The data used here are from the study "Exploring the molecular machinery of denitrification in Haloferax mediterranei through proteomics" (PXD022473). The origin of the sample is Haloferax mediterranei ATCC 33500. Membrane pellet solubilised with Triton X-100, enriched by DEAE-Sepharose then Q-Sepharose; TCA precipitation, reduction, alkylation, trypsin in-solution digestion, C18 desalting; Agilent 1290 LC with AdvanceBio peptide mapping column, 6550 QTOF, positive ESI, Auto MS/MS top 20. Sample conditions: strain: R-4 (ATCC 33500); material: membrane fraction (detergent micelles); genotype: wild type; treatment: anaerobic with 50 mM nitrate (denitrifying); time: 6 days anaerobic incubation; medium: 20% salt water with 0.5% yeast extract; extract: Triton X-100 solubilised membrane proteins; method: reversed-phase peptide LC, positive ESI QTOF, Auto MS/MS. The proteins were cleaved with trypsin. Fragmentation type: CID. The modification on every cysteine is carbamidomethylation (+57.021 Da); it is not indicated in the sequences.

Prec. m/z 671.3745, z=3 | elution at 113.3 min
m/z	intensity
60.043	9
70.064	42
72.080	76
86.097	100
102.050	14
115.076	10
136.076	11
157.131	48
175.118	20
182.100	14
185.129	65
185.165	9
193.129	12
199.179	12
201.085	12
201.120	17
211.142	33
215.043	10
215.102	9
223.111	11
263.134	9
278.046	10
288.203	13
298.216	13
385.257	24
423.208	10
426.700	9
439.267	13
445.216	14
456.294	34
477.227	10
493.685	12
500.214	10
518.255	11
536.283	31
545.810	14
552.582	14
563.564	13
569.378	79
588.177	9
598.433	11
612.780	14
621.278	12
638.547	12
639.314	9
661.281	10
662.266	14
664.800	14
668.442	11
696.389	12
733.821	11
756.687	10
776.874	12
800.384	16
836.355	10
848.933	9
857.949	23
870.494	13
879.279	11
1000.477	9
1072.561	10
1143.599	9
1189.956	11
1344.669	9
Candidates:
#1 AILPTAEFDLASDVIAPLR	99%
Elemental formula: C92H150N22O28
Monoisotopic mass: 2011.0990 Da
Precursor mass error: +1.3 ppm
Explained intensity: 58%
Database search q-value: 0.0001
From protein: Peptidase (pepQ1, I3R3A4)
Protein positions: 120-138
Protein's organism: Haloferax mediterranei
Neutral mass: 2011.102 Da
Fragment annotation: imm(P) = 70.06; imm(V) = 72.08; imm(L/I) = 86.10; a2 = 157.13; y1 = 175.12; b2 = 185.13; y3(2+) = 193.13; internal-AE = 201.09; internal-LP = 211.14; internal-DV = 215.10; y2 = 288.20; b3 = 298.22; y3 = 385.26; y4-NH3 = 439.27; y4 = 456.29; y5 = 569.38; internal-PTAEFD = 661.28; y6 = 668.44; b7 = 696.39; y16-H2O(2+) = 848.93; y16(2+) = 857.95; y8 = 870.49; b13 = 1344.67